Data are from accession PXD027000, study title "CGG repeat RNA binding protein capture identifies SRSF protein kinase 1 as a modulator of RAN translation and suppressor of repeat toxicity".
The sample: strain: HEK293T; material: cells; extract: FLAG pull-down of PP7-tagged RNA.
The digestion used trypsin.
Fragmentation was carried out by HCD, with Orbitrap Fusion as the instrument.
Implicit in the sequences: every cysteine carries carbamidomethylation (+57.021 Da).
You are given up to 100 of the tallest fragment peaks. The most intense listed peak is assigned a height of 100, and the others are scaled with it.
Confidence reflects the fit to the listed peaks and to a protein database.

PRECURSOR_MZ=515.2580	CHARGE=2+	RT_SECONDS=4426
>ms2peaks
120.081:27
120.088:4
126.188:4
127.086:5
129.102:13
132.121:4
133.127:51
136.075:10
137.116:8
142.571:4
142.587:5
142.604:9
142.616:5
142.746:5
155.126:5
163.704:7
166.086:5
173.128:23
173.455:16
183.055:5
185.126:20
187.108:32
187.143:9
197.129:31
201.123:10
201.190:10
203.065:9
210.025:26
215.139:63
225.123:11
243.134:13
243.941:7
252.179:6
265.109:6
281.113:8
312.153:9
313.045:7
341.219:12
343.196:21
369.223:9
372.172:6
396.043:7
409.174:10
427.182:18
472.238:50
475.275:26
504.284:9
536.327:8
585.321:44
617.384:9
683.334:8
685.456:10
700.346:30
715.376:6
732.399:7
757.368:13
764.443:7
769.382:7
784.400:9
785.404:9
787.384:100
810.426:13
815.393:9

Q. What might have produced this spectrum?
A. ELSDLESAR[+10.0083] - 0.99

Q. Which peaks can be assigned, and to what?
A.
- 173.13: int LS-CO
- 185.13: y1
- 201.12: int LS
- 203.07: int SD
- 215.14: a2
- 225.12: b2-H2O
- 243.13: b2
- 312.15: b3-H2O
- 343.20: y3
- 427.18: b4-H2O
- 472.24: y4
- 585.32: y5
- 700.35: y6
- 787.38: y7

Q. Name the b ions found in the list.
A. b2.

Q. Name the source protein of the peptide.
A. Multifunctional protein CAD (CAD, P27708), residues 1067 to 1075.

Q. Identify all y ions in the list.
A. y1, y3, y4, y5, y6 and y7.